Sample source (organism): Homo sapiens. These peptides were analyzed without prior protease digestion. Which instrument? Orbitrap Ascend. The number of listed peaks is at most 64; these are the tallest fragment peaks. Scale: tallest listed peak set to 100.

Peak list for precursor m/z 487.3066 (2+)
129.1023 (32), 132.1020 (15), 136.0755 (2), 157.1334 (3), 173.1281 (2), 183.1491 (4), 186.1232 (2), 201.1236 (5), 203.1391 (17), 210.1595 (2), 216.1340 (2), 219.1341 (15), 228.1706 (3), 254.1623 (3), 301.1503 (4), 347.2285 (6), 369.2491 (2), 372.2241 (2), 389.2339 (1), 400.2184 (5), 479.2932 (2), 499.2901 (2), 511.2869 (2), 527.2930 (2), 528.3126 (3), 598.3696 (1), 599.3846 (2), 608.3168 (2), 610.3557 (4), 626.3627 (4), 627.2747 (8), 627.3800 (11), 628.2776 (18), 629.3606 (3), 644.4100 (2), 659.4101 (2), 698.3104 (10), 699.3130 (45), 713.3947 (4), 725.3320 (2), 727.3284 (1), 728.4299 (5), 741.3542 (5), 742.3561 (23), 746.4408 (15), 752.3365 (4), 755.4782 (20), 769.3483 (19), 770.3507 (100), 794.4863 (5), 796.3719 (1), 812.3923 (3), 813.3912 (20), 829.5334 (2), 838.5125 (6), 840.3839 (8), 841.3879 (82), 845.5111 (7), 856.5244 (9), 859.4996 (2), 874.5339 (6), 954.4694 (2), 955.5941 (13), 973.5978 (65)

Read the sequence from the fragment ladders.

With m/z 487.3066 and charge 2+, the precursor has a neutral mass of 972.599 Da.

From a start of water plus a proton (19.018), the y ions read from the C-terminal end:
y2 219.1341: +200.1163 = a gap that fits L/I + S, or T + V (order open)
y3 347.2285: +128.0944 = K
y 659.4101: +312.1816 = a gap (residues unknown)
y 746.4408: +87.0307 = S
y 845.5111: +99.0703 = V
Delta mass, final y ion to intact peptide (MH+): 128.09 = K

In the b series, reading runs from the N-terminus and begins at a proton (1.007):
b2 228.1706: +227.1633 = a gap that fits K + V (order open)
b 528.3126: +300.1420 = a gap that fits H + Y, or N + W (order open)
b 627.3800: +99.0674 = V
b 755.4782: +128.0982 = K
b 856.5244: +101.0462 = T
The last b ion falls 99.07 short of MH+ minus water, which corresponds to V

Between the cleavages of b 528.3126 and y 659.4101, by the precursor mass: 213.11 = a gap that fits G + R, or N + V (order open)

These singly charged ions give only part of the sequence: KVS<213.11>VKTV.

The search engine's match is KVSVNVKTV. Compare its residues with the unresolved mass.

213.11: VN, 213.111 by calculation
Calculated mass 972.597 Da; observed 972.599 Da.

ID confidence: high, 99%
Assigned peaks: 219.1341 = y2, 347.2285 = y3, 659.4101 = y6, 746.4408 = y7, 845.5111 = y8, 228.1706 = b2, 528.3126 = b5, 627.3800 = b6, 755.4782 = b7, 856.5244 = b8, 201.1236 = y2-18, 728.4299 = y7-18, 210.1595 = b2-18, 511.2869 = b5-17, 610.3557 = b6-17, 838.5125 = b8-18, 599.3846 = a6, 973.5978 = precursor
Likely also present: RPEEDAAAL, 2+, precursor 486.24. Ions: 132.1020 = y1, 203.1391 = y2, 254.1623 = b2, 627.2747 = b5, 698.3104 = b6, 769.3483 = b7, 840.3839 = b8